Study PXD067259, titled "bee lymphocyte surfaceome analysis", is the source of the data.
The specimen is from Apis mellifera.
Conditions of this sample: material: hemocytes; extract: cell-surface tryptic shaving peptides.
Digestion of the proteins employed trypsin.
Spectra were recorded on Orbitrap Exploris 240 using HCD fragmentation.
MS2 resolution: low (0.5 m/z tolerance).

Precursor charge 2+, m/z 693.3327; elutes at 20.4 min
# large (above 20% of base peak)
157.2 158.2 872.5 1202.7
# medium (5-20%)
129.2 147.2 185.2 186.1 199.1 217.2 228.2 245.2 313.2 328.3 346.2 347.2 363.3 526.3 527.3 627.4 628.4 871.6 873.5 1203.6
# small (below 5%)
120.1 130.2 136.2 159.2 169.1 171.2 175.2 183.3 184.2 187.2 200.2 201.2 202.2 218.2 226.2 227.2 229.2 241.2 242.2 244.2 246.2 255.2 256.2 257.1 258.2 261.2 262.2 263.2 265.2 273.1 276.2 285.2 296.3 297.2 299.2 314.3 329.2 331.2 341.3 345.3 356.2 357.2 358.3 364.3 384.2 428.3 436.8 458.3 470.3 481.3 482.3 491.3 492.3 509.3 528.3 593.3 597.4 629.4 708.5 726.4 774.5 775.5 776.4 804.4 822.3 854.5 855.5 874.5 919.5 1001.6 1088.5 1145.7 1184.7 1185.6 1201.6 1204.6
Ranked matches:
1. AIGGSEPFTYSEK (0.99)
Formula: C62H92N14O22 | Calculated monoisotopic mass: 1384.6511 Da | Explained intensity: 41% | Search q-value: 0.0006 | Protein: Hexamerin 70c (Hex70c, A0A8U1C2Y4) | Position in protein: 586-598 | Precursor neutral mass: 1384.651 Da | Residues the ladder does not order: A1-I2, S5-E6
Matched peaks: a2 157.2, b2 185.2, y7 871.6, y4 526.3, y3 363.3, y3-NH3 346.2, y5 627.4, y1 147.2, y1-H2O 129.2, b3 242.2, y3 iso1 364.3, y11 1201.6, y7-NH3 854.5, Imm-Y 136.2, y4-NH3 509.3, y2-H2O 258.2, y2 276.2, b4 299.2, Imm-F 120.1, y6 774.5, y7-NH3 iso1 855.5, y3-H2O 345.3